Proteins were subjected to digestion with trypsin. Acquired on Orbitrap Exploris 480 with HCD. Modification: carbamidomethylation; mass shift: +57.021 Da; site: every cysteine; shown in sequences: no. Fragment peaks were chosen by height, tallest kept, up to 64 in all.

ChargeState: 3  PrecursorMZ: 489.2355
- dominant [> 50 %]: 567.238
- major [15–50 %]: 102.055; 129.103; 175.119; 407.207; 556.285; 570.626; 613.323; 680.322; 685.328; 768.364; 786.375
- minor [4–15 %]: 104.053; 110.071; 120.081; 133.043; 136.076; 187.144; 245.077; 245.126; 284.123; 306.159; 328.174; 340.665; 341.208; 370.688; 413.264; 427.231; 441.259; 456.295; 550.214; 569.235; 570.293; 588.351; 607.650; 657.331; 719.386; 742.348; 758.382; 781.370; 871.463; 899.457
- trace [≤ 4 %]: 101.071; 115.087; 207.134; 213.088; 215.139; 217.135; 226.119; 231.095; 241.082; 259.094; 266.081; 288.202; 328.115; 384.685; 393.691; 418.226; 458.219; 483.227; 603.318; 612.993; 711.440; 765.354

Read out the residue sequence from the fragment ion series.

For the precursor at m/z 489.2355 in charge state 3+, the neutral mass is 1464.685 Da.

y series, read from the C-terminus, starting from water plus a proton (19.018):
y1 175.119: +156.101 = R
y2 306.159: +131.040 = M
y3 407.207: +101.048 = T
y4 567.238: +160.031 = C(+57.02)
y5 680.322: +113.084 = L/I
y6 781.370: +101.048 = T
End of the y ladder to MH+: 684.32 = a stretch of undetermined residues

b ladder (N-terminus first), start = proton (1.007):
b? 328.174: +327.167 = a stretch of undetermined residues
b? 441.259: +113.085 = L/I
b? 556.285: +115.026 = D
b? 685.328: +129.043 = E
b? 786.375: +101.047 = T
b? 899.457: +113.082 = L/I

Sequence with mass gaps: <gap 327.167>LDETLCTMR. Read L as L or I.

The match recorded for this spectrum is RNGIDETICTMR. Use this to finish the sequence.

RNG accounts for the 327.167 gap (calc. 327.166).
Whole peptide: calculated 1464.681 Da, measured 1464.685.

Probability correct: 99%
Annotation:
immonium E 102.055
immonium M 104.053
immonium C(cam) 133.043
y1 175.119
internal TI-28 187.144
internal ET-18 213.088
internal TI 215.139
internal ET 231.095
internal DE 245.077
y4^2 284.123
y2 306.159
b3 328.174
y5^2 340.665
b7-18^2 384.685
b7^2 393.691
y3 407.207
a4 413.264
b4 441.259
precursor-18^3 483.227
y4-17 550.214
b5 556.285
y4 567.238
a6 657.331
y5 680.322
b6 685.328
a7 758.382
b7-18 768.364
y6 781.370
b7 786.375
a8 871.463
b8 899.457